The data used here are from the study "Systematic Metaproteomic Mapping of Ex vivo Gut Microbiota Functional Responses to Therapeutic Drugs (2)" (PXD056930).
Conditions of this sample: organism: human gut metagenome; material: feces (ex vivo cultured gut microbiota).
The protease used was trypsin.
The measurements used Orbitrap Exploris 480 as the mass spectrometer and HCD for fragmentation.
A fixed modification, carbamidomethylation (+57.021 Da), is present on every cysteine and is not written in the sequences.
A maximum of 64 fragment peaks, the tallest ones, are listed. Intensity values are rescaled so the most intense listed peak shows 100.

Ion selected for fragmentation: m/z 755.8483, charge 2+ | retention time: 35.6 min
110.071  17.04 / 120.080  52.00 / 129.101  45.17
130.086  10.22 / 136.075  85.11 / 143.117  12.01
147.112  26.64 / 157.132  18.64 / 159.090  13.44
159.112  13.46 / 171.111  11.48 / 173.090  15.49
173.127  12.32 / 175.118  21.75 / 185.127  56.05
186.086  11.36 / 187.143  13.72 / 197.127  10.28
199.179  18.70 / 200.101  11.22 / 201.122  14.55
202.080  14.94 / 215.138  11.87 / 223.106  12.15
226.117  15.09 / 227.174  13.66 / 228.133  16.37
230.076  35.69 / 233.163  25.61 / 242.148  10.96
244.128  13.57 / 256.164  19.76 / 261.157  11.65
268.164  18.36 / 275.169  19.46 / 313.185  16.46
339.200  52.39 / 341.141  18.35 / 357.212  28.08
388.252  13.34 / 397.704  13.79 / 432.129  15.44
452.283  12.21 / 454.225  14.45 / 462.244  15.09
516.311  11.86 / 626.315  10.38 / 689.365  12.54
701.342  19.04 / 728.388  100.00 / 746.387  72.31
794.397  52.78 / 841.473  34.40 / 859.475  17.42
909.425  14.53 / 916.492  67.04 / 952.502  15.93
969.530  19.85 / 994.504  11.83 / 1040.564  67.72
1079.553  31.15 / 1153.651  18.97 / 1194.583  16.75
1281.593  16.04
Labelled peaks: 136.08 immonium Y, 159.09 immonium W, 175.12 y1, 186.09 int GGA, 202.08 a2, 228.13 int GLG, 230.08 b2, 432.13 b4, 462.24 y3, 689.37 y6, 728.39 y7-H2O, 746.39 y7, 841.47 y8-H2O, 859.48 y8, 916.49 y9, 1079.55 y10, 1194.58 y11
Potential peptides: {"NDSDYGLGGAVWTR": 0.99}
Mods: none; Intensity explained: 38%; Bonds covered: 9 of 13; Neutral mass: 1509.682 Da; Termini: one end was not made by the enzyme